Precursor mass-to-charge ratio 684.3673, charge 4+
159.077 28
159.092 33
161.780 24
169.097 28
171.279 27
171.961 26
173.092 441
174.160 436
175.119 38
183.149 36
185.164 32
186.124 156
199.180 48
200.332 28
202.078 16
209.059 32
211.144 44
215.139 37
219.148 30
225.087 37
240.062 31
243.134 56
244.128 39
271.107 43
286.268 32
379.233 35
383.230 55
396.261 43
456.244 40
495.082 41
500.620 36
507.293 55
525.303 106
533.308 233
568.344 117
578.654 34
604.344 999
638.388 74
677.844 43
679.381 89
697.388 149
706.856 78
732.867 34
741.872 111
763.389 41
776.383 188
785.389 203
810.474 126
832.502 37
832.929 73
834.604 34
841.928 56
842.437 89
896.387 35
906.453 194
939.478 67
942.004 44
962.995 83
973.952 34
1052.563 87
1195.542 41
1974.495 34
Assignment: VGLADKMSHISTGGGASLELLEGKPLPG (confidence 90%)
Error: +1.1 ppm
Bond coverage: 13 of 27
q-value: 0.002
Termini: one end was not made by the enzyme
Order not shown by the fragments: V1-D5, K6-H9, S11-G14, G15-A16, G23-K24, P25-L26, P27-G28
Peak labels: y2 (173.092), y4 (383.230), y6 (568.344), y7 (697.388), y8 (810.474), b5 (456.244), b9 (939.478), b10 (1052.563), b14^2 (677.844), b16^2 (741.872), b17^2 (785.389), b18^2 (841.928), b19^2 (906.453), b20^2 (962.995), y7-18 (679.381), b16-18^2 (732.867), b17-18^2 (776.383), b18-18^2 (832.929), internal-GKPL (396.261), b18^2 M+1 (842.437)

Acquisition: Proteins were proteolysed with trypsin. Acquired on Orbitrap Fusion with HCD.